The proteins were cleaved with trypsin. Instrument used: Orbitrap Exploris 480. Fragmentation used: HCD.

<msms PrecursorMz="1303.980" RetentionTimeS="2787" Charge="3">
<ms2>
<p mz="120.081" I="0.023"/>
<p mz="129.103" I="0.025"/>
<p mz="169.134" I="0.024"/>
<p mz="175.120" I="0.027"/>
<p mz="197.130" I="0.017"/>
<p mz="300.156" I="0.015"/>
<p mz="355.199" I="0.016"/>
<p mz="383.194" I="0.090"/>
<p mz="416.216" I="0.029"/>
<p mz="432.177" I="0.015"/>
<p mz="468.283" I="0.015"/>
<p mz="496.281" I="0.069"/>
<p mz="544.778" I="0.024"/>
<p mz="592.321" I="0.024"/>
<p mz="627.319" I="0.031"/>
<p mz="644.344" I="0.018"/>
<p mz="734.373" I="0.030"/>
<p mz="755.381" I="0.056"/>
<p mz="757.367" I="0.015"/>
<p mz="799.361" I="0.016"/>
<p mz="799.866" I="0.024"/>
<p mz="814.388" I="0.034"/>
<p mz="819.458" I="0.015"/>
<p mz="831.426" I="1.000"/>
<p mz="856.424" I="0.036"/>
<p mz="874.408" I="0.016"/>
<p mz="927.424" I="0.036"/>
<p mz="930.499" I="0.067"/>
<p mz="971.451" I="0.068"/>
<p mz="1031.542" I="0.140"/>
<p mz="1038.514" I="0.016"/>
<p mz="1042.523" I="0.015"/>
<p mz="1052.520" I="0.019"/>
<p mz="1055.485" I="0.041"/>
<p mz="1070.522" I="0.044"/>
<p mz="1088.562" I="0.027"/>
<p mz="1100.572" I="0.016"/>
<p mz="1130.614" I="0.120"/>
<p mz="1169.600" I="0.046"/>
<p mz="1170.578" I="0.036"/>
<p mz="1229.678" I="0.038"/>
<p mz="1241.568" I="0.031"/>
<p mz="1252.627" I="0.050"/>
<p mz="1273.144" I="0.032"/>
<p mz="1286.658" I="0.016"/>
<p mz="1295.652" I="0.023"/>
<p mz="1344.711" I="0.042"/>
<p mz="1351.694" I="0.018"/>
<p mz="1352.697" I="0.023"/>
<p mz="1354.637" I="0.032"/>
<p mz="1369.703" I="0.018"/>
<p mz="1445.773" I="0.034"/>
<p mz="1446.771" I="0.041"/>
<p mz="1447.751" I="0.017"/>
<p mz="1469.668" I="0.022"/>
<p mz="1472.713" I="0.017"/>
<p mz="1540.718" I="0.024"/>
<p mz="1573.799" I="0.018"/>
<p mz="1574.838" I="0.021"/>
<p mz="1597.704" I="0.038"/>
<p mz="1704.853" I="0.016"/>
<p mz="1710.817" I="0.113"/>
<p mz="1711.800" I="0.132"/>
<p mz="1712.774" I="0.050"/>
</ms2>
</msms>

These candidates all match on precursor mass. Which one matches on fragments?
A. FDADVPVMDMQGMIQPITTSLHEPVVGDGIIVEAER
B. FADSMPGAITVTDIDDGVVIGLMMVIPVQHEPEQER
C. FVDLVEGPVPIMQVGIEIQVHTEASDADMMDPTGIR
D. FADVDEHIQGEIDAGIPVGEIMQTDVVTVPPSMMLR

Choice D (FADVDEHIQGEIDAGIPVGEIMQTDVVTVPPSMMLR). Match counts for b and y ions: 1 for A, 1 for B, 1 for C and 22 for D.

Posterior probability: 0.99
Fragment annotation: 120.081 [F immonium]; 169.134 [int(PV-CO)]; 175.120 [y1]; 197.130 [int(PV)]; 300.156 [int(GEI)]; 383.194 [int(PVGE)]; 416.216 [y7²⁺]; 496.281 [int(PVGEI)]; 627.319 [int(PVGEIM)]; 734.373 [y6]; 799.361 [b15²⁺]; 799.866 [b15²⁺ M+1]; 814.388 [y7-NH3]; 831.426 [y7]; 927.424 [b8]; 930.499 [y8]; 1031.542 [y9]; 1055.485 [b9]; 1100.572 [y20²⁺]; 1130.614 [y10]; 1229.678 [y11]; 1241.568 [b11]; 1344.711 [y12]; 1354.637 [b12]; 1445.773 [y13]; 1446.771 [y13 M+1]; 1469.668 [b13]; 1540.718 [b14]; 1573.799 [y14]; 1597.704 [b15]; 1704.853 [y15]; 1710.817 [b16]